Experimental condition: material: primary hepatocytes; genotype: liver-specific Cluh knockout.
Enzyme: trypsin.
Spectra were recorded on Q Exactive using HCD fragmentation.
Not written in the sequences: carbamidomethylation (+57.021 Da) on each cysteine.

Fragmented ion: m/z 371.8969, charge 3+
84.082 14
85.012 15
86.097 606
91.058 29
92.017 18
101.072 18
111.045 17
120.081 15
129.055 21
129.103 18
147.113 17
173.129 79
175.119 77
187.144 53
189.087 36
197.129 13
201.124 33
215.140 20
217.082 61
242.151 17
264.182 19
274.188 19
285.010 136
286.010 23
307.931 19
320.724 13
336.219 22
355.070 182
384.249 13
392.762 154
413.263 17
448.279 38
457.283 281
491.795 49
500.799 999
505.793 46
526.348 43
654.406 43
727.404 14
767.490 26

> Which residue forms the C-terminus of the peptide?
Arginine [R].

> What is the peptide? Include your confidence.
LSELQLRVR, almost certain, 99%

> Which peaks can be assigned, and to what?
500.80: y8++; 86.10: imm L/I; 457.28: y7++; 392.76: y6++; 173.13: a2; 175.12: y1; 217.08: int. SE; 491.80: y8-H2O++; 526.35: y4-NH3; 654.41: y5-NH3; 448.28: y7-H2O++; 189.09: int. SE-CO; 201.12: b2; 767.49: y6-NH3; 336.22: y5++; 274.19: y2; 101.07: imm Q; 413.26: y3-NH3; 242.15: int. LQ; 384.25: y6-NH3++

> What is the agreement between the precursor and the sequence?
Error +2.0 ppm vs. calculated m/z 371.8961.

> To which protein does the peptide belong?
Transmembrane emp24 domain-containing protein 9 (Tmed9, Q99KF1), residues 161 to 169.

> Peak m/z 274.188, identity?
The peak at m/z 274.188 is assigned to y2, which represents the last 2 residues (VR), charge 1+.

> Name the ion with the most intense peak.
Ion y8++ is the peak at m/z 500.799: the last 8 residues (SELQLRVR), charge 2+.